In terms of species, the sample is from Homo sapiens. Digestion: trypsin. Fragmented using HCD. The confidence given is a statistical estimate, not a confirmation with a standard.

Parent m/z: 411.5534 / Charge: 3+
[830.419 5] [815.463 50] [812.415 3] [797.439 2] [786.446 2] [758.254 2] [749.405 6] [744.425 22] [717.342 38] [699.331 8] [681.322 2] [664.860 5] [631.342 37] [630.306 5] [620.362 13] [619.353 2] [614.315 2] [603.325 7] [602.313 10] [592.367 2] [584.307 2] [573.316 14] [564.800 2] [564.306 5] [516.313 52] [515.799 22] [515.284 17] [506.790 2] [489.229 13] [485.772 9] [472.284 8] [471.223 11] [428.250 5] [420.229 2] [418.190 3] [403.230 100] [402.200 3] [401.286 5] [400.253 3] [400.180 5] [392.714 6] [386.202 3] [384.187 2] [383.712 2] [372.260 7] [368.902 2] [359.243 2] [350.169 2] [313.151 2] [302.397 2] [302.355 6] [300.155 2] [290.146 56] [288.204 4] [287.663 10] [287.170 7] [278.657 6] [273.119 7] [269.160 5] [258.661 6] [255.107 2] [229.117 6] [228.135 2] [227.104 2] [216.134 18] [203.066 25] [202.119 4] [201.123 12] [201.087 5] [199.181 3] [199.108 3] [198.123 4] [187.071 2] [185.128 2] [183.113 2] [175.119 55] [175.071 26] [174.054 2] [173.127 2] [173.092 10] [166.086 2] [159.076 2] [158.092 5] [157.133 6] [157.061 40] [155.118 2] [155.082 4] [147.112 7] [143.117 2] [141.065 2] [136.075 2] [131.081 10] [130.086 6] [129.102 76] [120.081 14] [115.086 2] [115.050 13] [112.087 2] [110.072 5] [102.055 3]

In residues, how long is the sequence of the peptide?
11 residues long.

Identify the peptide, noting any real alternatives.
SDSKALDLLDR
Confidence: confident, 99%

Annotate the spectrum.
112.087 immonium R-17
157.133 internal-AL-28
158.092 y1-17
175.071 a2
175.119 y1
185.128 internal-AL
198.123 internal-SK-18
201.087 b4-17(2+)
201.123 internal-LD-28
202.119 y3(2+)
203.066 b2
216.134 internal-SK
229.117 internal-LD
258.661 y4(2+)
269.160 internal-SKA-18
273.119 y2-17
287.170 internal-SKA
290.146 y2
300.155 internal-ALD
350.169 b7-18(2+)
386.202 y3-17
400.180 b4-18
400.253 internal-SKAL
402.200 internal-DSKA
403.230 y3
418.190 b4
428.250 internal-KALD
471.223 b5-18
472.284 y8(2+)
489.229 b5
506.790 y9-18(2+)
515.799 y9(2+)
516.313 y4
564.306 y10-18(2+)
564.800 y10-17(2+)
573.316 y10(2+)
584.307 b6-18
602.313 b6
614.315 y5-17
631.342 y5
699.331 b7-18
717.342 b7
744.425 y6
812.415 b8-18
815.463 y7
830.419 b8